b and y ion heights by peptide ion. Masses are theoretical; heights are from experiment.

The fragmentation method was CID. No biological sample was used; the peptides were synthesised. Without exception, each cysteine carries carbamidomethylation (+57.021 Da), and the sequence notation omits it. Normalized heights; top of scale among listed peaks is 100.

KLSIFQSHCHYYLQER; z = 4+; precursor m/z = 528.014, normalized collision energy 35
ion 660.984: 100.00 y15 3+
ion 623.290: 74.02 y14 3+
ion 619.809: 48.00 b10 2+
ion 545.304: 40.99 y4
ion 696.809: 35.01 y10 2+
ion 708.367: 27.00 y5
ion 432.220: 24.00 y3
ion 436.219: 20.00 y6 2+
ion 507.561: 20.00 y11 3+
ion 701.340: 20.00 b11 2+
ion 467.896: 18.01 b11 3+
ion 522.250: 18.01 b12 3+
ion 556.584: 12.00 y12 3+
ion 782.872: 12.00 b12 2+
ion 594.279: 10.00 y13 3+
ion 653.293: 9.00 y9 2+
ion 834.373: 9.00 y12 2+
ion 216.614: 8.00 y3 2+
ion 442.302: 8.00 b4
ion 559.945: 8.00 b13 3+
ion 890.915: 8.00 y13 2+
ion 504.749: 7.00 y7 2+
ion 413.541: 6.00 b10 3+
ion 471.264: 6.00 b8 2+
ion 175.119: 5.00 y1
ion 304.162: 5.00 y2
ion 584.764: 5.00 y8 2+
ion 589.371: 5.00 b5
ion 602.631: 5.00 b14 3+
ion 359.218: 4.00 b6 2+
ion 645.645: 4.00 b15 3+
ion 839.414: 4.00 b13 2+
ion 871.431: 4.00 y6
ion 354.687: 3.00 y5 2+
ion 464.875: 3.00 y10 3+
ion 717.429: 3.00 b6
ion 760.839: 3.00 y11 2+
ion 804.461: 3.00 b7
ion 242.186: 2.00 b2
ion 295.189: 2.00 b5 2+
ion 329.218: 2.00 b3
ion 367.855: 2.00 b9 3+
ion 551.279: 2.00 b9 2+
ion 903.443: 2.00 b14 2+
ion 934.431: 2.00 y14 2+
ion 967.965: 2.00 b15 2+
ion 273.156: 1.00 y4 2+
ion 314.512: 1.00 b8 3+
ion 941.520: 1.00 b8

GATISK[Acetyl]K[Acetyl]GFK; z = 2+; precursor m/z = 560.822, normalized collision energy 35
ion 778.446: 100.00 y6
ion 496.792: 41.99 y8 2+
ion 691.414: 32.01 y5
ion 446.269: 25.00 y7 2+
ion 521.308: 21.00 y4
ion 487.769: 18.99 b9 2+
ion 891.530: 15.00 y7
ion 343.198: 13.00 b4
ion 230.114: 11.00 b3
ion 532.311: 10.00 y9 2+
ion 600.335: 9.00 b6
ion 430.230: 7.00 b5
ion 974.531: 3.00 b9
ion 992.578: 3.00 y8
ion 385.724: 2.00 b7 2+
ion 389.727: 2.00 y6 2+
ion 414.235: 2.00 b8 2+
ion 300.671: 1.00 b6 2+

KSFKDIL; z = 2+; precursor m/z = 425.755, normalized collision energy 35
ion 722.408: 100.00 y6
ion 360.213: 55.57 y3
ion 719.409: 25.93 b6
ion 635.376: 18.52 y5
ion 245.186: 14.82 y2
ion 491.298: 14.82 b4
ion 606.325: 11.11 b5
ion 132.102: 7.41 y1
ion 363.203: 7.41 b3
ion 488.308: 7.41 y4

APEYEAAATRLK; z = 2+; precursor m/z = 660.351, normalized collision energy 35
ion 624.833: 100.00 y11 2+
ion 730.457: 86.28 y7
ion 588.383: 78.42 y5
ion 530.757: 66.65 b10 2+
ion 859.500: 62.74 y8
ion 1022.563: 50.98 y9
ion 1173.590: 47.07 b11
ion 576.306: 39.21 y10 2+
ion 590.246: 35.30 b5
ion 517.346: 33.33 y4
ion 511.785: 25.49 y9 2+
ion 732.320: 25.49 b7
ion 416.298: 21.57 y3
ion 1060.506: 21.57 b10
ion 1151.605: 21.57 y10
ion 587.299: 19.60 b11 2+
ion 298.140: 15.69 b3
ion 803.357: 13.72 b8
ion 461.203: 11.77 b4
ion 260.197: 9.80 y2
ion 904.405: 5.88 b9
ion 365.732: 3.92 y7 2+
ion 430.253: 3.92 y8 2+

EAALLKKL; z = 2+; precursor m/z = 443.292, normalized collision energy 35
ion 378.771: 100.00 y7 2+
ion 377.745: 84.72 b7 2+
ion 501.376: 81.15 y4
ion 754.482: 70.61 b7
ion 685.497: 62.35 y6
ion 388.292: 57.67 y3
ion 343.252: 55.27 y6 2+
ion 260.197: 51.76 y2
ion 614.460: 48.24 y5
ion 201.087: 27.05 b2
ion 498.292: 25.88 b5
ion 272.124: 24.71 b3
ion 385.208: 18.82 b4
ion 132.102: 15.30 y1
ion 307.734: 12.94 y5 2+
ion 626.387: 9.41 b6
ion 756.534: 3.53 y7

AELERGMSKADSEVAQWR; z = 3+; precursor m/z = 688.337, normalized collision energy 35
ion 595.302: 100.00 y10 2+
ion 875.437: 93.02 y7
ion 560.294: 75.98 y4
ion 659.362: 68.02 y5
ion 990.464: 52.00 y8
ion 787.377: 45.00 b7
ion 537.274: 42.99 b10 2+
ion 1061.501: 39.99 y9
ion 788.405: 37.99 y6
ion 874.409: 34.01 b8
ion 931.963: 23.00 y16 2+
ion 1002.504: 18.99 b9
ion 489.257: 18.01 y3
ion 752.359: 17.00 b14 2+
ion 638.818: 14.00 y11 2+
ion 599.315: 13.00 b5
ion 702.825: 12.00 b13 2+
ion 361.198: 10.00 y2
ion 851.907: 10.00 b16 2+
ion 810.899: 9.00 y14 2+
ion 656.336: 8.00 b6
ion 944.947: 8.00 b17 2+
ion 501.755: 6.00 b9 2+
ion 1073.541: 6.00 b10
ion 1188.568: 5.00 b11
ion 732.849: 4.00 y13 2+
ion 201.087: 3.00 b2
ion 314.171: 3.00 b3
ion 437.708: 3.00 b8 2+
ion 531.254: 3.00 y9 2+
ion 443.214: 2.00 b4
ion 495.736: 2.00 y8 2+
ion 704.338: 2.00 y12 2+
ion 996.484: 2.00 y17 2+
ion 1189.596: 2.00 y10
ion 328.672: 1.00 b6 2+
ion 330.185: 1.00 y5 2+
ion 438.222: 1.00 y7 2+

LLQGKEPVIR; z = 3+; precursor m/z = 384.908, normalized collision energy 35
ion 463.775: 100.00 y8 2+
ion 399.745: 22.00 y7 2+
ion 227.175: 15.00 b2
ion 242.666: 11.00 y4 2+
ion 520.317: 10.00 y9 2+
ion 484.324: 9.00 y4
ion 335.200: 7.00 b6 2+
ion 288.203: 4.00 y2
ion 355.234: 4.00 b3
ion 669.393: 3.00 b6
ion 175.119: 2.00 y1
ion 433.261: 2.00 b8 2+
ion 540.350: 2.00 b5
ion 613.367: 1.00 y5

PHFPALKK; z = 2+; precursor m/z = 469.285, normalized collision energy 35
ion 703.450: 100.00 y6
ion 235.119: 99.02 b2
ion 420.758: 66.99 y7 2+
ion 556.382: 47.00 y5
ion 791.456: 25.00 b7
ion 663.361: 22.00 b6
ion 382.187: 16.00 b3
ion 147.113: 5.00 y1
ion 840.509: 5.00 y7
ion 459.329: 4.00 y4
ion 275.208: 3.00 y2
ion 396.232: 3.00 b7 2+
ion 550.277: 3.00 b5
ion 388.292: 1.00 y3

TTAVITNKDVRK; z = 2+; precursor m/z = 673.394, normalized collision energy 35
ion 944.505: 100.00 b9
ion 402.282: 89.01 y3
ion 274.140: 50.00 b3
ion 860.495: 36.01 y7
ion 973.579: 24.00 y8
ion 572.346: 23.00 y10 2+
ion 600.341: 18.99 b11 2+
ion 645.404: 15.00 y5
ion 536.827: 13.00 y9 2+
ion 759.447: 12.00 y6
ion 517.309: 11.00 y4
ion 373.208: 10.00 b4
ion 622.870: 7.00 y11 2+
ion 487.293: 5.00 y8 2+
ion 303.214: 4.00 y2
ion 430.751: 4.00 y7 2+
ion 486.292: 4.00 b5
ion 1043.573: 4.00 b10
ion 587.340: 3.00 b6
ion 829.478: 3.00 b8
ion 1143.684: 3.00 y10
ion 472.756: 2.00 b9 2+
ion 522.290: 2.00 b10 2+
ion 1072.647: 2.00 y9

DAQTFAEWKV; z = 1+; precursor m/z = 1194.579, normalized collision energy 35
ion 949.405: 100.00 b8
ion 1079.552: 81.98 y9
ion 763.326: 62.99 b7
ion 1077.500: 28.00 b9
ion 632.340: 23.00 y5
ion 880.456: 23.00 y7
ion 634.283: 18.01 b6
ion 779.409: 17.00 y6
ion 432.261: 16.00 y3
ion 561.303: 15.00 y4
ion 563.246: 11.00 b5
ion 1008.515: 10.00 y8
ion 416.178: 4.00 b4

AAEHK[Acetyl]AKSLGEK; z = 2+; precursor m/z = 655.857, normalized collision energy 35
ion 520.298: 100.00 y9 2+
ion 732.425: 43.99 y7
ion 579.289: 36.01 b5
ion 902.531: 36.01 y8
ion 533.293: 33.01 y5
ion 582.804: 25.00 b11 2+
ion 778.421: 18.99 b7
ion 584.820: 17.00 y10 2+
ion 650.326: 16.00 b6
ion 1164.601: 15.00 b11
ion 333.177: 14.00 y3
ion 620.338: 13.00 y11 2+
ion 978.537: 13.00 b9
ion 409.183: 10.00 b4
ion 446.261: 10.00 y4
ion 1035.558: 10.00 b10
ion 865.453: 9.00 b8
ion 1039.589: 9.00 y9
ion 661.388: 7.00 y6
ion 276.155: 5.00 y2
ion 433.230: 4.00 b8 2+
ion 489.772: 4.00 b9 2+
ion 451.769: 3.00 y8 2+
ion 518.283: 3.00 b10 2+
ion 1168.632: 2.00 y10
ion 389.714: 1.00 b7 2+